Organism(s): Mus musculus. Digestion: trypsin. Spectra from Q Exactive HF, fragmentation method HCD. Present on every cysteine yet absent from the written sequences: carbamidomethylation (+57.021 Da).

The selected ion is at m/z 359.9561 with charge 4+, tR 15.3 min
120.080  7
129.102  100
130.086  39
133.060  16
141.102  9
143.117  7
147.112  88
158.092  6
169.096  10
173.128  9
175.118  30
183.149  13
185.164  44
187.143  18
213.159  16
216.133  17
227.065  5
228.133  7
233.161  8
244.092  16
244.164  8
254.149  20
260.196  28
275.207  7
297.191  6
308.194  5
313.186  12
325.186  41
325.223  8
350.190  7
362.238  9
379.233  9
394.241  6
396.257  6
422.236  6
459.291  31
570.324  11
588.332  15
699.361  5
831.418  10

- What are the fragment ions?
  147.112 (y1), 275.207 (y2), 362.238 (y3), 459.291 (y4), 588.332 (y5), 831.418 (y7), 325.223 (b3), 396.257 (b4), 129.102 (y1-H2O), 130.086 (y1-NH3), 570.324 (y5-H2O), 699.361 (y6-NH3), 350.190 (y6-NH3++), 308.194 (b3-NH3), 379.233 (b4-NH3), 297.191 (internal KPA), 313.186 (internal PSK), 394.241 (internal KPAP)

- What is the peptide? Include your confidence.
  {"VKPAPIDQEPSKK": "99%"}

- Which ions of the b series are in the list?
  b3 and b4.